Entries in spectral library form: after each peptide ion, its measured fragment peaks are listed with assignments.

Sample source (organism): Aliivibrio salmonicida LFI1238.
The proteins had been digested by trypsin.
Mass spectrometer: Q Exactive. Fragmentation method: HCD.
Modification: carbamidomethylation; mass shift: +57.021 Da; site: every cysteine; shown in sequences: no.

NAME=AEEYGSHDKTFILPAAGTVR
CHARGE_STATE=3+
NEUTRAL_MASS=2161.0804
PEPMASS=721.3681
|M/Z|Relative|label|
|---:|---:|---:|
|1491.7101|4|b13|
|1378.6282|4|b12|
|1291.6349|2||
|1265.5403|2|b11|
|1216.6312|2||
|1178.5474|2||
|1162.5947|3||
|1160.5355|2||
|1145.6718|3|y11|
|1117.5602|3||
|1049.5066|3||
|1046.5271|3||
|1044.6205|3|y10|
|1017.4252|3|b9|
|999.5245|3||
|981.5106|2|y18++|
|947.4543|5||
|897.5513|6|y9|
|889.3333|4|b8|
|886.4427|4||
|784.4670|18|y8|
|774.3032|2|b7|
|732.3623|5||
|689.8171|2|b12++|
|675.8195|5||
|671.3832|100|y7|
|667.3128|2||
|654.3596|4|y7-NH3|
|653.3723|2|y7-H2O|
|633.2747|2|b11++|
|627.3564|2||
|624.2710|2|b11-H2O++|
|619.2778|3||
|615.3197|2||
|575.7787|1||
|574.3307|15|y6|
|567.2774|1||
|560.2085|2||
|550.7372|2|b10-H2O++|
|503.2938|13|y5|
|479.2614|2||
|432.2565|5|y4|
|397.2818|2||
|397.1466|2|internal-GSHD|
|392.7377|2|y8++|
|380.1923|2||
|336.1954|22|y7++|
|330.1295|12|b3|
|326.2441|2||
|265.1184|2||
|261.1599|2|internal-FI|
|259.0923|2|internal-EE|
|253.0928|2|internal-HD|
|249.1234|3|internal-TF|
|240.1341|3|internal-PAA|
|233.1648|3|internal-FI-CO|
|227.1754|5||
|221.1284|3|internal-TF-CO|
|201.0871|27|b2|
|199.1806|5||
|175.1190|7|y1|
|173.0922|19|a2|
|169.0972|5|internal-PA|
|155.0816|5||
Estimated confidence: 99%

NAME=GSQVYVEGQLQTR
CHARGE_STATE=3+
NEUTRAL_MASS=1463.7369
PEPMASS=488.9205
|M/Z|Relative|label|
|---:|---:|---:|
|862.4200|14||
|831.4314|34|y7|
|813.4222|10|y7-H2O|
|775.3936|14||
|711.4479|9||
|702.3882|45|y6|
|685.3606|14|y6-NH3|
|676.3254|29||
|645.3665|10|y5|
|630.3253|16||
|559.2867|11||
|535.2515|9|b5|
|517.3093|66|y4|
|487.2654|9||
|454.2773|11||
|446.2034|9||
|431.7473|10||
|404.2253|61|y3|
|387.1981|15|y3-NH3|
|386.2157|8|y3-H2O|
|372.1875|20|b4|
|345.1562|19||
|344.1947|11|a4|
|314.1823|11|y5-H2O++|
|297.1191|19||
|276.1668|32|y2|
|273.1193|27|b3|
|263.1388|25||
|262.1509|22||
|259.1404|8|y2-NH3|
|255.1088|16|b3-H2O|
|235.1440|56||
|229.1187|12||
|228.1341|10||
|216.0977|11||
|201.1234|27||
|200.1396|14||
|199.1805|9||
|198.0874|47||
|197.1283|15||
|187.1077|14||
|186.0874|23||
|183.1130|14||
|181.0607|22||
|175.1190|47|y1|
|173.1286|19||
|169.0609|17||
|158.0922|10|y1-NH3|
|157.1336|10||
|155.0816|9||
|147.1128|37||
|145.0608|14|b2|
|143.1180|10||
|141.0658|8||
|136.0757|91|immonium Y|
|130.0864|27||
|129.1024|60||
|129.0660|21||
|127.0505|10|b2-H2O|
|120.0811|31||
|117.0662|11|a2|
|110.0716|33||
|102.0554|47|immonium E|
|101.0714|100|immonium Q|
Estimated confidence: 99%

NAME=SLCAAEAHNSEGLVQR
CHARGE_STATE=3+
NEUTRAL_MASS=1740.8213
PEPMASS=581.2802
|M/Z|Relative|label|
|---:|---:|---:|
|1310.6500|3|y12|
|1240.6089|2||
|1110.5658|8|y10|
|1039.5281|14|y9|
|902.4693|27|y8|
|898.4729|2||
|885.4465|4|y8-NH3|
|788.4257|15|y7|
|771.3575|17|y14++|
|762.8486|8|y14-NH3++|
|762.3555|5|y14-H2O++|
|754.3419|2||
|701.3950|8|y6|
|691.3441|14|y13++|
|682.8383|3|y13-NH3++|
|682.3385|2|y13-H2O++|
|655.8258|13|y12++|
|647.3179|3|y12-NH3++|
|640.2516|2||
|620.3080|4|y11++|
|612.2568|2||
|611.8011|2|y11-H2O++ 13C|
|611.3022|2|y11-H2O++|
|572.3512|16|y5|
|555.7863|9|y10++|
|547.2758|2|y10-NH3++|
|520.2679|13|y9++|
|511.7543|3|y9-NH3++|
|503.1907|2||
|480.2204|3||
|477.0037|3||
|452.2260|2||
|432.1540|5|internal-CAAE|
|402.2459|6|y3|
|381.1877|2||
|361.1528|5|b3|
|323.1466|2|internal-AHN|
|303.1776|7|y2|
|303.1120|12|internal-CAA|
|286.1508|3|y2-NH3|
|272.1240|4|internal-AAE|
|270.1447|5||
|252.1089|4|internal-HN|
|246.1811|2||
|232.0751|13|internal-CA|
|209.1034|6|internal-AH|
|204.0802|16|internal-CA-CO|
|201.1235|18|b2|
|201.0870|5|internal-AE|
|192.0766|2||
|187.0537|3||
|181.1085|2|internal-AH-CO|
|175.1189|11|y1|
|173.1285|100|a2|
|167.0555|3||
|149.0448|3||
|147.1130|5||
|143.0815|3|internal-AA|
|141.0659|4||
|136.0758|4||
|133.0431|25|immonium C(cam)|
|129.1024|12||
|128.1072|4||
|120.0809|2||
Estimated confidence: 99%

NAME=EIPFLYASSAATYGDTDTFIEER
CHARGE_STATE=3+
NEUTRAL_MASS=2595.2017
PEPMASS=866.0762
|M/Z|Relative|label|
|---:|---:|---:|
|1463.8651|9||
|1462.8611|8||
|1446.6379|18|y12|
|1349.7809|44||
|1345.5918|31|y11|
|1332.7550|10||
|1182.5280|100|y10|
|1164.5137|16|y10-H2O|
|1132.5739|9|b11-H2O|
|1125.5056|27|y9|
|1106.5686|10||
|1010.4806|39|y8|
|991.4917|14||
|909.4316|40|y7|
|892.4310|17||
|884.5184|8||
|819.4043|10||
|810.9835|8||
|794.4038|57|y6|
|748.3653|13||
|731.9366|11||
|693.3570|29|y5|
|680.3531|18||
|679.3460|10|internal-PFLYAS|
|675.3939|45||
|602.3138|10||
|592.3140|19|internal-PFLYA|
|546.2899|31|y4|
|521.2761|16|internal-PFLY|
|493.2826|10||
|487.2549|10|b4|
|469.2448|14|b4-H2O|
|433.2043|37|y3|
|391.1977|18||
|391.1607|10||
|360.2285|21||
|358.2126|44|internal-IPF|
|336.1188|10|internal-YGD|
|322.1754|9|b3-H2O|
|304.1617|47|y2|
|300.1557|8||
|277.1544|9|internal-LY|
|274.1033|17|internal-GDT|
|265.1183|9|internal-TY|
|261.1598|15|internal-FL|
|249.1602|10|internal-LY-CO|
|245.1285|62|internal-PF|
|245.0766|11||
|243.1339|26|b2|
|237.1234|25|internal-TY-CO|
|233.1648|18|internal-FL-CO|
|229.1183|10||
|228.1341|10||
|226.1549|12||
|226.1184|9||
|225.1234|8|b2-H2O|
|217.1336|45|internal-PF-CO|
|217.0820|18|internal-DT|
|215.1391|82|a2|
|213.1598|32||
|201.1234|11||
|200.1392|10||
|197.1286|24||
|185.1650|25||
Estimated confidence: 99%

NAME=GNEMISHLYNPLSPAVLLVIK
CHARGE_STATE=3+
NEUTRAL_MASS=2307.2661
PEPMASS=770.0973
|M/Z|Relative|label|
|---:|---:|---:|
|1159.5203|80|b10|
|1149.7598|15|y11|
|1142.4951|14|b10-NH3|
|1045.4769|26|b9|
|1022.5525|34||
|939.6235|100|y9|
|882.4139|34|b8|
|875.4849|35||
|859.4128|12||
|854.4193|11|a8|
|852.5911|99|y8|
|776.4146|45||
|762.3775|16||
|755.5388|22|y7|
|728.3748|13||
|684.5016|22|y6|
|680.4337|29||
|661.3880|19||
|628.7903|13|b11++|
|615.2892|22||
|593.4022|47|internal-PAVLLV|
|585.4335|24|y5|
|581.3660|39||
|562.3196|14||
|528.2562|10|internal-HLYN|
|494.3339|57|internal-PAVLL|
|472.3496|20|y4|
|468.2818|25||
|434.2618|17||
|426.7997|35|y8++|
|381.2495|47|internal-PAVL|
|359.2651|19|y3|
|355.1968|18|internal-SPAV|
|353.2546|13||
|339.1299|13||
|338.1822|25|internal-ISH|
|334.1761|13||
|326.2438|22|internal-VLL|
|301.1143|30|b3|
|300.1553|10||
|298.1761|34|internal-PLS|
|284.0878|17|b3-NH3|
|280.1655|13|internal-PLS-H2O|
|268.1655|52|internal-PAV|
|260.1969|28|y2|
|257.1238|14||
|256.1291|17|internal-SPA|
|251.1503|10||
|244.1655|20||
|242.1497|12||
|240.0979|18||
|228.1343|18||
|227.1754|14||
|225.0982|19||
|213.1598|14||
|212.1030|11||
|211.1441|31||
|201.1234|14||
|197.1285|11||
|187.0714|20||
|185.0921|11||
|183.1493|54||
|172.0716|25|b2|
|169.0972|33||
Estimated confidence: 99%

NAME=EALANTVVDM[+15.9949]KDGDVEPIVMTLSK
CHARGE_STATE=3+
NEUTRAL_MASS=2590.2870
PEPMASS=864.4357
|M/Z|Relative|label|
|---:|---:|---:|
|1531.8036|8|y14|
|1475.7228|12||
|1403.7085|31|y13|
|1288.6838|23|y12|
|1139.5748|10|y21++|
|1116.6321|20|y10|
|1108.0701|10||
|1104.0494|11|y20++|
|1047.0256|8|y19++|
|1017.5651|30|y9|
|1005.4156|8||
|996.5057|8|y18++|
|946.9693|18|y17++|
|915.4729|10||
|897.4363|12|y16++|
|888.5211|100|y8|
|876.3742|9||
|870.5106|8|y8-H2O|
|839.9232|17|y15++|
|791.4691|11|y7|
|777.3067|10||
|766.4072|10|y14++|
|716.4063|9||
|678.3845|43|y6|
|678.2392|8||
|663.3457|11||
|644.2875|8||
|582.2882|19|b6-H2O|
|579.3173|45|y5|
|564.2780|24||
|524.2897|14||
|448.2765|38|y4|
|444.7647|18|y8++|
|391.1643|10|internal-DM[+15.9949]K|
|386.2026|8|internal-ANTV|
|385.2084|10|b4|
|368.1936|8||
|367.1972|17|b4-H2O|
|362.1372|8|internal-VDM[+15.9949]|
|347.2287|22|y3|
|339.2024|9||
|315.1650|8|internal-NTV|
|314.1704|48|b3|
|310.2122|21|internal-PIV|
|299.1710|9|internal-LAN|
|297.1559|10|internal-NTV-H2O|
|296.1602|57|b3-H2O|
|287.1346|14|internal-ANT|
|276.1374|11|internal-M[+15.9949]K|
|269.1242|11|internal-ANT-H2O|
|268.1653|25||
|263.0695|11|internal-DM[+15.9949]|
|234.1447|37|y2|
|216.1341|9|y2-H2O|
|216.0977|23|internal-NT|
|211.1440|23|internal-PI|
|201.1232|17|internal-TV|
|201.0869|98|b2|
|199.1440|23|internal-VV|
|198.0872|9|internal-NT-H2O|
|186.0871|10|internal-AN|
|185.1283|13|internal-AL|
|183.1491|28|internal-PI-CO|
|183.0764|34|b2-H2O|
Estimated confidence: 99%